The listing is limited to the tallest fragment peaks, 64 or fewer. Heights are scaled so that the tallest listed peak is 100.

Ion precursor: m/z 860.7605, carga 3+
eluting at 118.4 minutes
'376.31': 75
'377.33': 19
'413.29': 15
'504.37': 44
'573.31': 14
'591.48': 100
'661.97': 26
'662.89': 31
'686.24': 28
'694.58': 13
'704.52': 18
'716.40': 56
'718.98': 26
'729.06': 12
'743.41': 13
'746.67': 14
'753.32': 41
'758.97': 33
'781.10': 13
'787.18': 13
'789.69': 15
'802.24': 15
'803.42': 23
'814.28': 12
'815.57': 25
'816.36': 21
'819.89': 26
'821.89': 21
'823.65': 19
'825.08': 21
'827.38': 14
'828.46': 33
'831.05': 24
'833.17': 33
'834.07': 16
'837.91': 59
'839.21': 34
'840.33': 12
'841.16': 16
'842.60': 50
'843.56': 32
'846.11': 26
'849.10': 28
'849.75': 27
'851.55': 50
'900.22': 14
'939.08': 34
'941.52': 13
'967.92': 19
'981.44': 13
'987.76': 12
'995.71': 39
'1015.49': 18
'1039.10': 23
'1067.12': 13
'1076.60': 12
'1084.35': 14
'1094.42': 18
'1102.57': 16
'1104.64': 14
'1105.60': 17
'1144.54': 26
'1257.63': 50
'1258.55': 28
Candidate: AELVC(+57.02)LNNTEISENSSDLSQK(+229.16) (0.99)
PTMs: carbamidomethylation on C5 and a TMT 6/10/11-plex tag on K21
Formula: C103[13C]4H179N28[15N]O42S
Calculated monoisotopic mass: 2579.2588 Da
Mass error: +0.4 ppm
Explained intensity: 37%
Bond coverage: 10 of 20
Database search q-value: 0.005
Order not shown by the fragments: A1-V4, L6-T9, S12-S15, S16-D17
Annotation: {"y(1)": 376.31, "y(2)": 504.37, "y(3)": 591.48, "y(4)": 704.52, "y(11)++": 718.98, "b(4)": 413.29, "b(5)": 573.31, "b(9)": 1015.49, "b(10)": 1144.54, "b(11)": 1257.63, "b(15)++": 837.91, "b(17)++": 939.08, "b(18)++": 995.71, "b(19)++": 1039.10, "y(13)-H2O++": 825.08, "y(1) iso1": 377.33, "b(11) iso1": 1258.55}

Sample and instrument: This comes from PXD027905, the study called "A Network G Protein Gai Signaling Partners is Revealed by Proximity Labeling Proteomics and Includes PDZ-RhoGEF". Organism: Homo sapiens. The study used BioID2 proximity labeling in intact cells to find proteins that selectively interact with the GTP-bound (active) form of Gαi1. Biotinylated proteins from cells expressing BioID2-tagged Gαi1 constructs, including a constitutively active mutant, were compared by TMT 10-plex quantitative proteomics. All conditions are multiplexed in one pooled, fractionated sample. For digestion, trypsin was used. Mass spectrometer Orbitrap Fusion, fragmentation CID. The fragment scans are low resolution (about ±0.5 m/z).